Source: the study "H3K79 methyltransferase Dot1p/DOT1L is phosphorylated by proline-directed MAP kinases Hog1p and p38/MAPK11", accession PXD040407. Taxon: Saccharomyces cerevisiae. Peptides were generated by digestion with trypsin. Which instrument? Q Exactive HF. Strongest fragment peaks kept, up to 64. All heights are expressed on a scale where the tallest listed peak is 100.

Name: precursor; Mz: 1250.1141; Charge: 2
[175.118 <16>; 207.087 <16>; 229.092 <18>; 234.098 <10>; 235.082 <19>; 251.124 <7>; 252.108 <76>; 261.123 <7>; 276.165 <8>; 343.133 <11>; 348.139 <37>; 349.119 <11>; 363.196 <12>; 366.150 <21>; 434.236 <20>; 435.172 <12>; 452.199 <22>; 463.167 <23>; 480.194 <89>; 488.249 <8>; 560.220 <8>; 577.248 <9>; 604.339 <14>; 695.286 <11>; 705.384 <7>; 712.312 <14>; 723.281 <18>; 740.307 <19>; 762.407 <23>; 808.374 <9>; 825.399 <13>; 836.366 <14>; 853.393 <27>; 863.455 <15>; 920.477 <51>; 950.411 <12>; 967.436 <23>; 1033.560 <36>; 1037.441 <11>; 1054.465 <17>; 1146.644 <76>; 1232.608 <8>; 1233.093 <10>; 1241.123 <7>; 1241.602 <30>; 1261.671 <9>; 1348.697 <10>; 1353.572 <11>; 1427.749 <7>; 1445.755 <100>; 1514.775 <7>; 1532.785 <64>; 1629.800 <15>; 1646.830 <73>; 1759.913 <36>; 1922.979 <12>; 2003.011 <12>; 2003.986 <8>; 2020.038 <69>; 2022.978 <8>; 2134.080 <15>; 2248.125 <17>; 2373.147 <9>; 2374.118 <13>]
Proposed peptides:
* HNNNPYLNSPSDILGTGTGIASTR 0.95
Mods: none | Elemental formula: C105H167N33O38 | Monoisotopic mass: 2498.2150 Da | Mass error: -0.5 ppm | Source protein: Serine/threonine-protein kinase PTK2/STK2 (PTK2, P47116) | Order not fixed by the main ion series: H1-N2, G19-I20
Fragment ions: 175.118: y1, 229.092: int NN, 234.098: b2-H2O, 235.082: b2-NH3, 252.108: b2, 261.123: int PY, 276.165: y2, 343.133: int NNN, 348.139: b3-H2O, 363.196: y3, 366.150: b3, 434.236: y4, 452.199: a4, 463.167: b4-NH3, 480.194: b4, 488.249: int NPYL, 560.220: b5-NH3, 577.248: b5, 604.339: y6, 705.384: y7, 712.312: a6, 723.281: b6-NH3, 740.307: b6, 762.407: y8, 825.399: a7, 836.366: b7-NH3, 853.393: b7, 863.455: y9, 920.477: y10, 950.411: b8-NH3, 967.436: b8, 1033.560: y11, 1037.441: b9-NH3, 1054.465: b9, 1146.644: y12, 1241.602: p-NH3²⁺, 1261.671: y13, 1348.697: y14, 1353.572: b12, 1427.749: y15-H2O, 1445.755: y15, 1514.775: y16-H2O, 1532.785: y16, 1629.800: y17-NH3, 1646.830: y17, 1759.913: y18, 1922.979: y19, 2003.011: y20-NH3, 2020.038: y20, 2134.080: y21, 2248.125: y22